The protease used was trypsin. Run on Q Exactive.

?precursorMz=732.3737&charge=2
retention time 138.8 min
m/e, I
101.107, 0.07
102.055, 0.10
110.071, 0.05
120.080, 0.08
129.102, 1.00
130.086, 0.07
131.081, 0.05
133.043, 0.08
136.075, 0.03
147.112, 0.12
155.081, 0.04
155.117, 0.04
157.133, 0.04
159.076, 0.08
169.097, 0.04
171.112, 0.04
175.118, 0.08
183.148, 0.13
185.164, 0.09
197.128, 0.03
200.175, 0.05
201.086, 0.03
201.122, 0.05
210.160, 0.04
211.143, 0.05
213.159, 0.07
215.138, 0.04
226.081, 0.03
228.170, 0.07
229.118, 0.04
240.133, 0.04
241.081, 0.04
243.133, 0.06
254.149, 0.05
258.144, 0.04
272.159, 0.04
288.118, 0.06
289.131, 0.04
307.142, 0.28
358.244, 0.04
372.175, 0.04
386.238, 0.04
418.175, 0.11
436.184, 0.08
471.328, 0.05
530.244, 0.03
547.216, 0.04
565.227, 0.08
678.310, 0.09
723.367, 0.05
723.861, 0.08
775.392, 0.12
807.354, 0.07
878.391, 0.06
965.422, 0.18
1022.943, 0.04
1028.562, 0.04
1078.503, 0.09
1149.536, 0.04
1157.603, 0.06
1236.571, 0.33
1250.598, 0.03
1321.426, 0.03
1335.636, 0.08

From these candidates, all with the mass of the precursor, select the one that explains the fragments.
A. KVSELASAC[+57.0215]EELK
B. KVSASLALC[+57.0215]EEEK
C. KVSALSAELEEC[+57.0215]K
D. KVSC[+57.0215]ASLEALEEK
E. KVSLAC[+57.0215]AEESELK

Final answer: C, KVSALSAELEEC[+57.0215]K. The b and y ions that match come to 6 for A, 9 for B, 16 for C, 5 for D and 6 for E.

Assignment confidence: 0.99
Peak identities: y1 147.112, y2 307.142, y3 436.184, y4 565.227, y5 678.310, y6 807.354, y7 878.391, y8 965.422, y9 1078.503, y10 1149.536, y11 1236.571, y12 1335.636, b2 228.170, b4 386.238, b10 1028.562, b11 1157.603, y1-H2O 129.102, y1-NH3 130.086, y2-H2O 289.131, y3-H2O 418.175, y4-H2O 547.216, b2-H2O 210.160, b2-NH3 211.143, a1 101.107, a2 200.175, a4 358.244, prec-H2O++ 723.367, prec-NH3++ 723.861, SA-CO internal 131.081, SA internal 159.076, AE internal 201.086, LS internal 201.122, EL-CO internal 215.138, VSA-H2O internal 240.133, EL internal 243.133, SAL-H2O internal 254.149, VSA internal 258.144, SAL internal 272.159, SAE internal 288.118, ELE internal 372.175, imm(E) 102.055, imm(C(cam)) 133.043